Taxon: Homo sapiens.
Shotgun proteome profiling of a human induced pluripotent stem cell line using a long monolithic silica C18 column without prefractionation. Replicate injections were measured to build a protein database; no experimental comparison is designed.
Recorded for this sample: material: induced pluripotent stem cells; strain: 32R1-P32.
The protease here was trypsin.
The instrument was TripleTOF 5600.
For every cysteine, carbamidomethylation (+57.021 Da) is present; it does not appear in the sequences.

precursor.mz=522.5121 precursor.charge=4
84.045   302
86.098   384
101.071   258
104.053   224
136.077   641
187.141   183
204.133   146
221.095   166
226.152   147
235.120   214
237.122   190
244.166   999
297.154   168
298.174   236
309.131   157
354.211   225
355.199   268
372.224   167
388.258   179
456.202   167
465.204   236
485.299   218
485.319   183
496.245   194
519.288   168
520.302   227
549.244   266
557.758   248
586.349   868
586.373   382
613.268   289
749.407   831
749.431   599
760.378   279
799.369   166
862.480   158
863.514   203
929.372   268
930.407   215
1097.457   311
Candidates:
1. YGMNPHQTPAQLYTLQPK (almost certain)
Calculated monoisotopic mass: 2086.0306 Da
Error: -5.4 ppm
Intensity explained: 60%
Backbone bonds with an ion: 9 of 17
Protein match: Bifunctional purine biosynthesis protein ATIC (ATIC, P31939)
Organism: Homo sapiens
Neutral mass: 2086.019 Da
Residues whose order the peaks leave open: Y1-G2, M3-T8, P9-A10, P17-K18
What each peak is: 84.045 -> Q-NH3 immonium, 86.098 -> L/I immonium, 101.071 -> Q immonium, 104.053 -> M immonium, 136.077 -> Y immonium, 221.095 -> b2+, 226.152 -> y2-H2O+, 235.120 -> int(PH), 244.166 -> y2+, 297.154 -> int(PAQ), 354.211 -> y3-H2O+, 355.199 -> y3-NH3+, 372.224 -> y3+, 456.202 -> b8-H2O++, 465.204 -> b8++, 485.299 -> y4+, 549.244 -> b10++, 586.349 -> y5+, 613.268 -> b11++, 749.407 -> y6+